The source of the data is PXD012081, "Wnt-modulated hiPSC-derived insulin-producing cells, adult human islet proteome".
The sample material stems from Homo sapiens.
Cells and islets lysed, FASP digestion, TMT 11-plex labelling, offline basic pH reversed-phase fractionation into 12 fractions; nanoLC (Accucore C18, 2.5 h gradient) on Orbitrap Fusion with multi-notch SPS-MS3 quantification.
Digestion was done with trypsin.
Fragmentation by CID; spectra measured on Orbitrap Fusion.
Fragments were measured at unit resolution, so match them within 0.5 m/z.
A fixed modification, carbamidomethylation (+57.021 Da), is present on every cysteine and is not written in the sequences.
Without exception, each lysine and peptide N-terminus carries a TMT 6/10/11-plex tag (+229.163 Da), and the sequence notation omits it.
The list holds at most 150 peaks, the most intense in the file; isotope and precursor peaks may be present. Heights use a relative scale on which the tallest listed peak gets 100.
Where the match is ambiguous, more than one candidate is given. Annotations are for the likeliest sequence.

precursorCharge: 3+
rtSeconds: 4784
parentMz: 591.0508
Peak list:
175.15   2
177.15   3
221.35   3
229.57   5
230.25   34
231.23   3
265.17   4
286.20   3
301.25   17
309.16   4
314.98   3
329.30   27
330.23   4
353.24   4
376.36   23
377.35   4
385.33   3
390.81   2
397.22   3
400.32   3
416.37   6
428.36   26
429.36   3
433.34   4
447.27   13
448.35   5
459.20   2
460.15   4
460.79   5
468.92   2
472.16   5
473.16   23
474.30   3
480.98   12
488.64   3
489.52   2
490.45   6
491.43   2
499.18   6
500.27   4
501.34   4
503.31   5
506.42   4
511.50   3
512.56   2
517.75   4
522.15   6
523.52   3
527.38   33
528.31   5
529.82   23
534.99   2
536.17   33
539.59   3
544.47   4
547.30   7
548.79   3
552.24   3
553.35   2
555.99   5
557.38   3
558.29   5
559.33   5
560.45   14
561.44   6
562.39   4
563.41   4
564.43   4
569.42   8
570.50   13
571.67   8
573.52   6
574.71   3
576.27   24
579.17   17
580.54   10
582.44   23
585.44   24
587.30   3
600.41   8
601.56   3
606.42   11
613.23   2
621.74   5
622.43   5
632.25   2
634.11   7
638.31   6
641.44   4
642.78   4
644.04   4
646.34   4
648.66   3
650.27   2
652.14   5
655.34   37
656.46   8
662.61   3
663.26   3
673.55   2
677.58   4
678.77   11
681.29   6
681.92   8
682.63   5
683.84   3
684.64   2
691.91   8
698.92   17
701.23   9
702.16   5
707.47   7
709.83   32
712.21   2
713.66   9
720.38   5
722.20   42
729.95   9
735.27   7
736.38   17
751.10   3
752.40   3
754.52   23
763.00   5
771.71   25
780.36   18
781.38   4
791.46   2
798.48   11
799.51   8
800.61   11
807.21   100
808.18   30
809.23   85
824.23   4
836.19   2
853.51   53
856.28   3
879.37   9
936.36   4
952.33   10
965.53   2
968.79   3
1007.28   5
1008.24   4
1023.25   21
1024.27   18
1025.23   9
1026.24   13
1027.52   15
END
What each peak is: 301.25: a1, 329.30: b1, 376.36: y1, 377.35: y1 isotope, 416.37: b2, 490.45: y2, 491.43: y2 isotope, 529.82: y5^2+, 536.17: b6^2+, 569.42: y3-H2O, 570.50: y3-NH3, 582.44: b4-H2O, 585.44: p-H2O^3+, 600.41: b4, 601.56: b4 isotope, 678.77: y8^2+, 698.92: b9^2+, 722.20: y9^2+
Sequence: VSLALKNPNK
Estimated confidence: 0.98
Other possibilities: n/a
Chemical formula: C72[13C]12H146N17[15N]3O20
Precursor mass error: -1.7 ppm
Cleavages seen: 7 of 9
Protein match: Vacuolar protein sorting-associated protein 26B (VPS26B, Q4G0F5)
Species: Homo sapiens
Precursor neutral mass: 1770.131 Da
Residues the ladder does not order: L3-A4, N7-P8